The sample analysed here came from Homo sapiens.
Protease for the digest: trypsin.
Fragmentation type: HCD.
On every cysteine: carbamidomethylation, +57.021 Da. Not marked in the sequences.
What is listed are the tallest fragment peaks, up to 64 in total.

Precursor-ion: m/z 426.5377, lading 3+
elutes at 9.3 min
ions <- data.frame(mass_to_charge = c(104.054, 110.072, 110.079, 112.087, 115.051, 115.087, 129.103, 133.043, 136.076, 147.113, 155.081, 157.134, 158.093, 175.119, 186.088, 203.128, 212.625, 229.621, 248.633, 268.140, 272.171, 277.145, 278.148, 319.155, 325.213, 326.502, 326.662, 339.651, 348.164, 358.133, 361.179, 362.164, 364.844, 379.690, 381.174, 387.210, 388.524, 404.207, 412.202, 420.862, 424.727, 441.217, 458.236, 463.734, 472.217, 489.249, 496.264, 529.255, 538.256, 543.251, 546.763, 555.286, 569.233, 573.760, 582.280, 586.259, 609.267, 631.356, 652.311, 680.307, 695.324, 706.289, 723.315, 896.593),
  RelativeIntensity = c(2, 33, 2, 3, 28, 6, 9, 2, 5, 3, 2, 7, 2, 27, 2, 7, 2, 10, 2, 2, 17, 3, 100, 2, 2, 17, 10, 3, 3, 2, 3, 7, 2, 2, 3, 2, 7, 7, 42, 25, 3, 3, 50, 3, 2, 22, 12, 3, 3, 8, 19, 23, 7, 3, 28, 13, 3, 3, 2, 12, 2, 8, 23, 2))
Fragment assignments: 175.119 [y1+ +R], 361.179 [y3+ +AD], 458.236 [y4+ +P], 229.621 [y4++], 555.286 [y5+ +P], 278.148 [y5++], 424.727 [y7++ +RH], 489.249 [y8++ +E], 326.502 [y8+++], 546.763 [y9++ +D], 364.844 [y9+++], 582.280 [y10++ +A], 388.524 [y10+++], 115.051 [b1+ +(carb)-A], 186.088 [b2+ +A], 586.259 [b5+ +DER], 723.315 [b6+ +H], 362.164 [b6++], 538.256 [y5-NH3+], 569.233 [b5-NH3+], 706.289 [b6-NH3+], 158.093 [a2+], 695.324 [a6+], 420.862 [prec-NH3+++], 381.174 [internal-PPAD], 472.217 [internal-ADER], 110.072 [Imm-H], 112.087 [Imm-R-NH3]
Best candidate: (carb)-AADERHPPADR (prob. 0.99)
Mods: carbamylation on the N-terminus; Monoisotopic mass: 1276.5909 Da; Share of listed intensity explained: 70%; Protein match: E3 SUMO-protein ligase CBX4 (CBX4, O00257); Protein positions: 298-308